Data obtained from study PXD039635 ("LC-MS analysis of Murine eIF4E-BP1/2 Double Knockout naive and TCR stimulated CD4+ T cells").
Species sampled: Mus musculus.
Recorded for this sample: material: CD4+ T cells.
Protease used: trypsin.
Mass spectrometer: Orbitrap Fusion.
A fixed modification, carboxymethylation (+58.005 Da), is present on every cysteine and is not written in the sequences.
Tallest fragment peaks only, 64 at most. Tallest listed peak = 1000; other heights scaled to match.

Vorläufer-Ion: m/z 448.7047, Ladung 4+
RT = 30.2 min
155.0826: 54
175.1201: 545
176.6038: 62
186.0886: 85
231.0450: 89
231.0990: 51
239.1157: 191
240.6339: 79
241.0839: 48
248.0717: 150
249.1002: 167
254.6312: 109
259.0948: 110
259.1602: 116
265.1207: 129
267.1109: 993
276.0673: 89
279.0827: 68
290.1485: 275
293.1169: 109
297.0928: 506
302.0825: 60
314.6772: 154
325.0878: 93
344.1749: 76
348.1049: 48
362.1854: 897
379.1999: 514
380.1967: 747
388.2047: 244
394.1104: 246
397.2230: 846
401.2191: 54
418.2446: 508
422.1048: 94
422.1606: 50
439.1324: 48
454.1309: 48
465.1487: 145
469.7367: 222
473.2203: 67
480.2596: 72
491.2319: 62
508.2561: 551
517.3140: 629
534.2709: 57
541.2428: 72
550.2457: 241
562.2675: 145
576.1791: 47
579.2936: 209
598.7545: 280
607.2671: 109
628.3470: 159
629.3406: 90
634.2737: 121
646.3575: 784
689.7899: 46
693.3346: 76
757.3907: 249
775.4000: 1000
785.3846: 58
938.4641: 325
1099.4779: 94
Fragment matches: 175.1201 = y1; 186.0886 = internal AN; 231.0990 = internal EE-CO; 239.1157 = a2; 241.0839 = internal EE-H2O; 248.0717 = internal NC-CO; 249.1002 = b2-H2O; 254.6312 = b4²⁺; 259.0948 = internal EE; 259.1602 = y4²⁺; 265.1207 = internal YE-CO; 267.1109 = b2; 276.0673 = internal NC; 290.1485 = y2; 293.1169 = internal YE; 297.0928 = internal CY-CO; 314.6772 = y5-H2O²⁺; 325.0878 = internal CY; 362.1854 = b3-H2O; 379.1999 = y6-H2O²⁺; 380.1967 = b3; 388.2047 = y6²⁺; 401.2191 = y3-NH3; 418.2446 = y3; 422.1606 = internal YEE; 439.1324 = internal NCY; 454.1309 = internal CYE; 469.7367 = y7²⁺; 480.2596 = a4; 491.2319 = b4-NH3; 508.2561 = b4; 517.3140 = y4; 541.2428 = y8-H2O²⁺; 550.2457 = y8²⁺; 562.2675 = b5-NH3; 579.2936 = b5; 598.7545 = y9-NH3²⁺; 607.2671 = y9²⁺; 628.3470 = y5-H2O; 634.2737 = y10-NH3²⁺; 646.3575 = y5; 693.3346 = b6; 757.3907 = y6-H2O; 775.4000 = y6; 938.4641 = y7; 1099.4779 = y8
Sequence: HELQANCYEEVKDR
Est. probability: 0.99
Mods: only the fixed ones; Calculated mass: 1790.7894 Da; Intensity explained: 85%; Protein match: Cofilin-1 (Cfl1, P18760); Protein positions: 133-146